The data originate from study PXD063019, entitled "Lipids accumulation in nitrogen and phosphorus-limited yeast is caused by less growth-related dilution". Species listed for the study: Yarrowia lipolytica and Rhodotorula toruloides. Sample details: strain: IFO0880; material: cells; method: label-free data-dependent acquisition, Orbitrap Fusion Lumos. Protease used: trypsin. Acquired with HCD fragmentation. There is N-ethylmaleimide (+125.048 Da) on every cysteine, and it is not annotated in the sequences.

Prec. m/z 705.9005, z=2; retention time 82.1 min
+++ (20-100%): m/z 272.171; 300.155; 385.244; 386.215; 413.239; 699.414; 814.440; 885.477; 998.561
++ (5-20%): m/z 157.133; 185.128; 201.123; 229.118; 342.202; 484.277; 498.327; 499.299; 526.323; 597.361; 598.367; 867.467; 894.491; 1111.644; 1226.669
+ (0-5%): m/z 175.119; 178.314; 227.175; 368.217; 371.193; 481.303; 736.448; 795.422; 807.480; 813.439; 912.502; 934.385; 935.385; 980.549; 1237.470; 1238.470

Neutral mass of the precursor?
The value is 1409.786 Da, the product of (m/z − 1.00728) and 2.

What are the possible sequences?
ALDILADTVLNPR (0.99)

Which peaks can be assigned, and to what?
a2 157.133, y1 175.119, b2 185.128, TV internal 201.123, IL internal 227.175, LD internal 229.118, y2 272.171, b3 300.155, LDI internal 342.202, a4 385.244, y3 386.215, b4 413.239, a5 498.327, y4 499.299, b5 526.323, b6 597.361, y5 598.367, y6 699.414, b8-H2O 795.422, b8 813.439, y7 814.440, y8-H2O 867.467, y8 885.477, b9-H2O 894.491, b9 912.502, y9-H2O 980.549, y9 998.561, y10 1111.644, y11 1226.669

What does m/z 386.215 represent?
The ion at m/z 386.215 is y3, corresponding to the last 3 residues (NPR), charge 1+.

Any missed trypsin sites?
Missed sites: 0.